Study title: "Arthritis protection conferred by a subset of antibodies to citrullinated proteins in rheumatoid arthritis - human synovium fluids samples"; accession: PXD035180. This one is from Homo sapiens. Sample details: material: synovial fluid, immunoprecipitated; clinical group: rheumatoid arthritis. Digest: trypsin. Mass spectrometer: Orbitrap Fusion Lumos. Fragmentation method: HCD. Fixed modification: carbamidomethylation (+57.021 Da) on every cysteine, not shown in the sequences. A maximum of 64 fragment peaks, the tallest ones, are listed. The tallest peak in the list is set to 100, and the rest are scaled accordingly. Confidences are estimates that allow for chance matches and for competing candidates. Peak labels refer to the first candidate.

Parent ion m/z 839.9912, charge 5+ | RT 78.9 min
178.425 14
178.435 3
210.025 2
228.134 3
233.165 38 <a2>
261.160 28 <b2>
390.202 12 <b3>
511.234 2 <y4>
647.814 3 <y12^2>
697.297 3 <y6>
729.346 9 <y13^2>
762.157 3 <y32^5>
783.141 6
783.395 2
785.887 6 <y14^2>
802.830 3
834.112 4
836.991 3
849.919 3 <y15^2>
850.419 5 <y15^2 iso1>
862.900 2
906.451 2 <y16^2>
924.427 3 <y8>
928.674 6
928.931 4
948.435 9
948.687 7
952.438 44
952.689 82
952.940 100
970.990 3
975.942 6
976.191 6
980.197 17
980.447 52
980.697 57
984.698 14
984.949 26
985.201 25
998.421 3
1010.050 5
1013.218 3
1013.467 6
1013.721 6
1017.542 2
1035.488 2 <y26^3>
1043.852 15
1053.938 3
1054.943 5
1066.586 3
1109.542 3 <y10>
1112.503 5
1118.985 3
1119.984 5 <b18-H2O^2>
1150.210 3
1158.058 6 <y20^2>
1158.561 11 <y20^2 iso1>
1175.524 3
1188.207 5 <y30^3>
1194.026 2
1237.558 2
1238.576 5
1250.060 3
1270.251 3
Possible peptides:
1. FLEPFDIDDHQQVHCPYDQLQIYANGKNIGEFCGK: high, 90%
Mods: only the fixed ones; Calculated monoisotopic mass: 4194.9204 Da; Error: -0.2 ppm; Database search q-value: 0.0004; Source protein: Complement C1r subcomponent (C1R, P00736); Location: 236-270; Taxon: Homo sapiens; Measured neutral mass: 4194.920 Da; Order not fixed by the main ion series: F1-L2, P4-F5, D6-D9, H10-C15, P16-Q19, A24-N25, G26-K27, N28-I29, G30-E31, F32-K35